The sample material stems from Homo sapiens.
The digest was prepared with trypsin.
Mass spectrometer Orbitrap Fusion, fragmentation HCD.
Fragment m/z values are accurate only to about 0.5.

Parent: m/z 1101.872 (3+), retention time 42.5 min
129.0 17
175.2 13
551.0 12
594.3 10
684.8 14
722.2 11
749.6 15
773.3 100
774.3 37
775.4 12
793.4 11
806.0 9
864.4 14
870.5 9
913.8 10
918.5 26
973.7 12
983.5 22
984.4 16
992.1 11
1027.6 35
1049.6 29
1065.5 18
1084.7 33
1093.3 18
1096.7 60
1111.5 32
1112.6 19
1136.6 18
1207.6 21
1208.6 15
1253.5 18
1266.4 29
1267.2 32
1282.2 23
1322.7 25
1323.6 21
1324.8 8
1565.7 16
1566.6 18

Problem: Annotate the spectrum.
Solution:
mz,ion
773.3,b7
1096.7,y20^2
774.3,b7+i
1084.7,b20^2
1111.5,b10
1266.4,y23^2
1322.7,y12
983.5,b9
1207.6,y11
1112.6,b10+i
1065.5,y9
1136.6,y10
1566.6,y15+i
129.0,a1
984.4,b9+i
1565.7,y15
749.6,b13^2
1208.6,y11+i
684.8,b12^2
864.4,y7
175.2,y1
793.4,y6
594.3,y4
913.8,b16^2
806.0,b14^2

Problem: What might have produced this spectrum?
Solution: RQSGQTDPLQKEELQSGVDAANSAAQQYQR (confidence 99%)

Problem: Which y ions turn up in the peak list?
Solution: y1, y4, y6, y7, y9, y10, y11, y12, y15, y20 and y23.